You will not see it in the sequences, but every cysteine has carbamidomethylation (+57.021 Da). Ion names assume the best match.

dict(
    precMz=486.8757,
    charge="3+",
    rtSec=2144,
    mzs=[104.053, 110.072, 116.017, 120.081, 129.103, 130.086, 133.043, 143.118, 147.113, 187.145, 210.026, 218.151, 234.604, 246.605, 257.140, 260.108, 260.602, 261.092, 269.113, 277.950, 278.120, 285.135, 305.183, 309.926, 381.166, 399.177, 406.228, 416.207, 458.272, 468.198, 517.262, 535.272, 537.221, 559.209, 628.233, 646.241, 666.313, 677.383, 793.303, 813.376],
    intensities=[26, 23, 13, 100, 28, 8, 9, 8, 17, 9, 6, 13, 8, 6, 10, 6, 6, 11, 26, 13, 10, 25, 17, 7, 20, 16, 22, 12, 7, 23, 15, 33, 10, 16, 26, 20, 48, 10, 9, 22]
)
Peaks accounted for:
mz,ion
147.11,y1 +K
218.15,y2 +A
305.18,y3 +S
406.23,y4 +T
535.27,y5 +E
666.31,y6 +M
813.38,y7 +F
285.14,b2 +HF
399.18,b3 +N
559.21,b4 +C
646.24,b5 +S
793.30,b6 +F
129.10,y1-18
130.09,y1-17
517.26,y5-18
381.17,b3-18
628.23,b5-18
257.14,a2
261.09,internal-ME
104.05,imm. M
110.07,imm. H
120.08,imm. F
133.04,imm. C(cam)
Interpretation: HFNCSFMETSAK
Probability: 99%
Other candidates: -
Modifications: only the fixed ones
Error: -1.0 ppm
Backbone bonds with an ion: 10 of 11
Neutral mass: 1457.605 Da

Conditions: Proteolysis was carried out with trypsin. Fragmentation: HCD; instrument: Q Exactive.